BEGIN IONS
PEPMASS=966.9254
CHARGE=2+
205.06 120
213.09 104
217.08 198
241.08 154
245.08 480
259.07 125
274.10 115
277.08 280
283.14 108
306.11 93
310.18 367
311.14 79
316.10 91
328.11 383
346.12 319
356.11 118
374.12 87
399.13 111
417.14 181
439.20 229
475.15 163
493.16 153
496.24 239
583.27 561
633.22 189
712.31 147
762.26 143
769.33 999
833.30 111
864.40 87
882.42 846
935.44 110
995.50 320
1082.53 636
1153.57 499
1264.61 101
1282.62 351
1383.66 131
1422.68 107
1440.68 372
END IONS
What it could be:
1. DTEM[+15.9949]GTEASILGESGEYK	99%
Modifications: oxidation on M4; Formula: C79H125N19O35S; Calculated mass: 1931.8306 Da; Precursor error: +2.9 ppm; Protein: Peptidyl-tRNA hydrolase 2, mitochondrial (Ptrh2, F6S1A7); Position in protein: 51-68; Organism: Rattus norvegicus; Order not shown by the fragments: D1-T2, G15-E16, Y17-K18
Labelled peaks: b2 (217.08) | internal-GES (274.10) | internal-M[+15.9949]GT (306.11) | y2 (310.18) | b3-H2O (328.11) | b3 (346.12) | b4-H2O (475.15) | b4 (493.16) | y4 (496.24) | y5 (583.27) | b6-H2O (633.22) | y6 (712.31) | b7-H2O (762.26) | y7 (769.33) | b8-H2O (833.30) | y8-H2O (864.40) | y8 (882.42) | y9 (995.50) | y10 (1082.53) | y11 (1153.57) | y12-H2O (1264.61) | y12 (1282.62) | y13 (1383.66) | y14-H2O (1422.68) | y14 (1440.68)

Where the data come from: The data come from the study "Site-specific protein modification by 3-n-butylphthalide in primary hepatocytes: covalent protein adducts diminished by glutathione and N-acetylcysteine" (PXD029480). Sample source (organism): Rattus norvegicus. Protease used: trypsin. The instrument used was Q Exactive HF-X.